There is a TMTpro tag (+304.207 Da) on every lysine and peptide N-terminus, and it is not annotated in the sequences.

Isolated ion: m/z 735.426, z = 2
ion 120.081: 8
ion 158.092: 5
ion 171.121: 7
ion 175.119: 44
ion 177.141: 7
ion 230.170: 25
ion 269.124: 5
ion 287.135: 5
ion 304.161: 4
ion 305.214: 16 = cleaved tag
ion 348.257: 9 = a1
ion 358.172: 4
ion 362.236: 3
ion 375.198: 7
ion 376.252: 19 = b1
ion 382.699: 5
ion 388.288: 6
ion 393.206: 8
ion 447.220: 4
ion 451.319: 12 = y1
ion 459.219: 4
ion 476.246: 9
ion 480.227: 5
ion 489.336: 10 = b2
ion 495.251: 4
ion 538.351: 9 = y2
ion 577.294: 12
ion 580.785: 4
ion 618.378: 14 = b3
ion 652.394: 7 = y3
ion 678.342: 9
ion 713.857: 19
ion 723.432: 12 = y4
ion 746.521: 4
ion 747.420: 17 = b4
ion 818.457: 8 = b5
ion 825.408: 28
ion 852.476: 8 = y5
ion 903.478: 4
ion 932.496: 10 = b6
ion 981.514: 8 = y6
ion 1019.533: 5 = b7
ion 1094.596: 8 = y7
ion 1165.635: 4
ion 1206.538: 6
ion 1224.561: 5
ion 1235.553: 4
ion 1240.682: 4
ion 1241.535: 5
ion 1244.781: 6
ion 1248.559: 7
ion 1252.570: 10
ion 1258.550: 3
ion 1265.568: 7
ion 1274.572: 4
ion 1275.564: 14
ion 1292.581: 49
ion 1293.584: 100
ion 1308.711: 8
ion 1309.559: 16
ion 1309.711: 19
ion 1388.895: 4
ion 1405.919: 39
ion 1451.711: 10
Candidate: ALEEANSK [confident, 99%]
Mods: only the fixed ones
Elemental formula: C51[13C]14H110N12[15N]4O21
Matched intensity: 23%
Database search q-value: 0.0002
From protein: Keratin, type I cytoskeletal 23 (Krt23, Q99PS0)
Protein positions: 92-99
Protein's organism: Mus musculus
Precursor neutral mass: 1468.837 Da
Residues the ladder does not order: none

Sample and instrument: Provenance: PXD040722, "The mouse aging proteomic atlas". Sample organism: Mus musculus. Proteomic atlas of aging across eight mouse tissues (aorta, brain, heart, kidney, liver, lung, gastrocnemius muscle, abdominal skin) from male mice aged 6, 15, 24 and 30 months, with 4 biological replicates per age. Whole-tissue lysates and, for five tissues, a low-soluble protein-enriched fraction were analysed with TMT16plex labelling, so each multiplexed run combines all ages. Tissue pulverised in liquid nitrogen; whole-tissue lysate in Laemmli buffer or low-soluble fraction after SDS/water washes; S-Trap trypsin digestion, TMT16plex labelling, high-pH RP fractionation; nano-LC C18 on Orbitrap Fusion Lumos, positive DDA. Sample details: strain: C57BL/6J; genotype: wild type; mixed in run: ages 6, 15, 24 and 30 months. Digestion: trypsin. Spectrometer: Orbitrap Fusion Lumos.